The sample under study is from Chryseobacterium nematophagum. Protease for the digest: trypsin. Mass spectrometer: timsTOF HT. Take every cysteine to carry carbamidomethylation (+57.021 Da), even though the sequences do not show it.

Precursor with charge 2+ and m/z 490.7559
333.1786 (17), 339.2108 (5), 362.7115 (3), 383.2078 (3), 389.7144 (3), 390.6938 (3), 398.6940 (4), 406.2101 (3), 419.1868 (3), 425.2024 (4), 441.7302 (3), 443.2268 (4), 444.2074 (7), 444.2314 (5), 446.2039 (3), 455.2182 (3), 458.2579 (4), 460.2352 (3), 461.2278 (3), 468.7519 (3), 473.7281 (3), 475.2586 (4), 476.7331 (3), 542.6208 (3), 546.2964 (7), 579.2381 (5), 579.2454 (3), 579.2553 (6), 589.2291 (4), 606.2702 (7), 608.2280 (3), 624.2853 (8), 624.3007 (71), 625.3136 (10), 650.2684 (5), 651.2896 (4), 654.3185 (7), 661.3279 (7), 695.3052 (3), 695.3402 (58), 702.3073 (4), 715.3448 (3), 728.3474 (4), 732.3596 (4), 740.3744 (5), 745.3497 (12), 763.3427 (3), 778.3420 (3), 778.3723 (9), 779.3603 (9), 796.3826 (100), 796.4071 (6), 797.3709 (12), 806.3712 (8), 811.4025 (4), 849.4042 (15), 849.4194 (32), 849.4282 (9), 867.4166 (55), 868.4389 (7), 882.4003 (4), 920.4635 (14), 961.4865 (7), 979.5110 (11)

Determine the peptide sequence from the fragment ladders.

Charge 2+ and m/z 490.7559 put the neutral mass of the precursor at 979.497 Da.

y series, C-terminal residue first, counted from water plus a proton (19.018):
y? 333.1786: +314.1608 = possibly K + W (order not shown)
y? 461.2278: +128.0492 = Q
y? 624.3007: +163.0729 = Y
y? 695.3402: +71.0395 = A
y? 796.3826: +101.0424 = T
y? 867.4166: +71.0340 = A
From: last y ion; to: whole peptide (MH+); difference: 113.09 = L/I

So far the sequence reads LATAYQ<314.1608>, with masses in place of the unread parts. I and L are not distinguished.

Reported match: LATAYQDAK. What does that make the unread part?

- DAK: calculated 314.159, observed 314.1608
Its calculated mass is 979.497 Da, and the precursor gives 979.497.

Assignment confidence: 0.99
Interpreted peaks: {"333.1786": "y3", "398.6940": "y7++", "425.2024": "y8-H2O++", "443.2268": "y4-H2O", "444.2074": "y4-NH3", "461.2278": "y4", "624.3007": "y5", "695.3402": "y6", "745.3497": "b7-H2O", "778.3723": "y7-H2O", "779.3603": "y7-NH3", "796.3826": "y7", "849.4042": "y8-H2O", "867.4166": "y8"}